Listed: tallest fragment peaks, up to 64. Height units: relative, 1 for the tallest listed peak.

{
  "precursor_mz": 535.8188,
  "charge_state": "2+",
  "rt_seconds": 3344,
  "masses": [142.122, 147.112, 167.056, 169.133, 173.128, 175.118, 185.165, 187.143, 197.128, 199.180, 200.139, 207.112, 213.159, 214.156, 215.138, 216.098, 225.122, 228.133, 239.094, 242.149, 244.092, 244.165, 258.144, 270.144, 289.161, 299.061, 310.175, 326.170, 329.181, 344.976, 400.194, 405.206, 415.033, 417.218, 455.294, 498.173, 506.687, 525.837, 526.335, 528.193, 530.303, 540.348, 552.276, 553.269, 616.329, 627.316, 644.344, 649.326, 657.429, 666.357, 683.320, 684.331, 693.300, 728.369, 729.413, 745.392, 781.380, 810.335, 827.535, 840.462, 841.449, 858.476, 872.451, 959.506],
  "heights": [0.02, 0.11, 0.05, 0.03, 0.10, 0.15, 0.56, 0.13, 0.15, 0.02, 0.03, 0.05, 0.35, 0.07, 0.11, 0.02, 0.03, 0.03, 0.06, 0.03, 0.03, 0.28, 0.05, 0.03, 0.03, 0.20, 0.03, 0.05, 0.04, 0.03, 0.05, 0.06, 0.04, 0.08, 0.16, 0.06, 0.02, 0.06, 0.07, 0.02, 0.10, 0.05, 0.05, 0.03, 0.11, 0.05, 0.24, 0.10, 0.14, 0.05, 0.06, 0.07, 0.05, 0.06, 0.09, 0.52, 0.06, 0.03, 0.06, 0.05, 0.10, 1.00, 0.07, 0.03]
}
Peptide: VILTNIQNR
P(correct): 99%
Chemical formula: C46H83N15O14; Monoisotopic mass: 1069.6244 Da; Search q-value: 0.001; From protein: Tetratricopeptide repeat protein 7B (Ttc7b, A0A8I6A7F1)
Fragment assignments:
- 175.12: y1
- 289.16: y2
- 417.22: y3
- 530.30: y4
- 644.34: y5
- 745.39: y6
- 858.48: y7
- 213.16: b2
- 400.19: y3-NH3
- 627.32: y5-NH3
- 728.37: y6-NH3
- 840.46: y7-H2O
- 841.45: y7-NH3
- 185.17: a2
- 187.14: internal-LT-CO
- 197.13: internal-LT-H2O
- 200.14: internal-NI-CO
- 214.16: internal-IQ-CO
- 215.14: internal-LT
- 216.10: internal-TN
- 228.13: internal-NI
- 242.15: internal-IQ
- 329.18: internal-LTN

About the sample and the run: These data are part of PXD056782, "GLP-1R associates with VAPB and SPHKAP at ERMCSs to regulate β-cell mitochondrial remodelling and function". The analysed material came from Rattus norvegicus. Conditions of this sample: material: beta cell line (insulinoma cells); extract: anti-FLAG co-immunoprecipitate, on-bead tryptic digest. Proteins were cut into peptides with trypsin. Spectra from Q Exactive, fragmentation method HCD.